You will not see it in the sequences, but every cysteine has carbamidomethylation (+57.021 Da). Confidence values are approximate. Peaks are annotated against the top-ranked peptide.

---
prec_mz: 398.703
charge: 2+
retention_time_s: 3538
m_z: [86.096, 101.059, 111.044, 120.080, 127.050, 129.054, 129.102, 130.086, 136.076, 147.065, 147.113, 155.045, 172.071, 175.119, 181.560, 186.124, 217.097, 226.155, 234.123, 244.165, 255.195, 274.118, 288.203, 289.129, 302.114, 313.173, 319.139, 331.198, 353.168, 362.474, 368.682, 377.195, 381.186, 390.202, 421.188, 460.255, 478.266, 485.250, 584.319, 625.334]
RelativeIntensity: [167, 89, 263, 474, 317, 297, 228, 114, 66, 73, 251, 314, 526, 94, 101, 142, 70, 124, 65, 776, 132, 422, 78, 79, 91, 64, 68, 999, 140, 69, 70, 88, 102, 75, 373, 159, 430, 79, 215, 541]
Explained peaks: immonium F (120.080) | y1-H2O (129.102) | y1-NH3 (130.086) | y1 (147.113) | b2-NH3 (155.045) | b2 (172.071) | y2-H2O (226.155) | y2 (244.165) | b3-NH3 (302.114) | y5++ (313.173) | b3 (319.139) | y3 (331.198) | y4-H2O (460.255) | y4 (478.266) | y5 (625.334)
Proposed sequence: GNFFSPK, probability 99%
Formula: C38H53N9O10
Theoretical neutral mass: 795.3915 Da
Intensity explained: 58%
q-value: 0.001

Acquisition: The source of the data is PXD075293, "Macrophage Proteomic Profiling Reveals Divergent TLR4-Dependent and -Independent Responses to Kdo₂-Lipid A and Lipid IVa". Taxon: Mus musculus. Sample details: strain: immortalized bone-marrow-derived macrophages (iBMDM); material: cells; genotype: wild type; treatment: Pam3CSK4 priming then transfected Kdo2-lipid A (double stimulation); time: 6 h priming then 24 h transfection. Peptides were produced with trypsin as the protease. Instrument: LTQ Orbitrap Elite; fragmentation: HCD.